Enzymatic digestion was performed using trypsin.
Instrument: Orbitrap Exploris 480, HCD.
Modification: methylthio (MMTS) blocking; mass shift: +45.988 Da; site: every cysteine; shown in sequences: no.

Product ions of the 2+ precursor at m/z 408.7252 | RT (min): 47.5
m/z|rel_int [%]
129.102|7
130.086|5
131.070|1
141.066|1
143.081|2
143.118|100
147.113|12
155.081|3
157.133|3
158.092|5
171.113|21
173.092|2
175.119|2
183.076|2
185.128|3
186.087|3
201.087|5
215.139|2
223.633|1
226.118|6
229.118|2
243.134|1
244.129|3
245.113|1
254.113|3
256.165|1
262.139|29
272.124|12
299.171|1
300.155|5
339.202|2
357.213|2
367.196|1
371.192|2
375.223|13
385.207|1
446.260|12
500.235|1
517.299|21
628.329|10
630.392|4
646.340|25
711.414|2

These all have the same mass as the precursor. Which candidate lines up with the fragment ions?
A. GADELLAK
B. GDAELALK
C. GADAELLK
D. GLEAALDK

Answer: D

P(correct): 99%
Peak labels: y1 +K 147.113, y2 +D 262.139, y3 +L 375.223, y4 +A 446.260, y4²⁺ 223.633, y5 +A 517.299, y6 +E 646.340, b2 +GL 171.113, b3 +E 300.155, b4 +A 371.192, y1-H2O 129.102, y1-NH3 130.086, y2-H2O 244.129, y2-NH3 245.113, y3-H2O 357.213, y6-H2O 628.329, a2 143.118, internal AA 143.081, internal AL-CO 157.133, internal EA-CO 173.092, internal EA-H2O 183.076, internal AL 185.128, internal EA 201.087, internal LE-CO 215.139, internal LD 229.118, internal LE 243.134, internal EAA-H2O 254.113, internal AAL 256.165, internal EAA 272.124, internal LEAA 385.207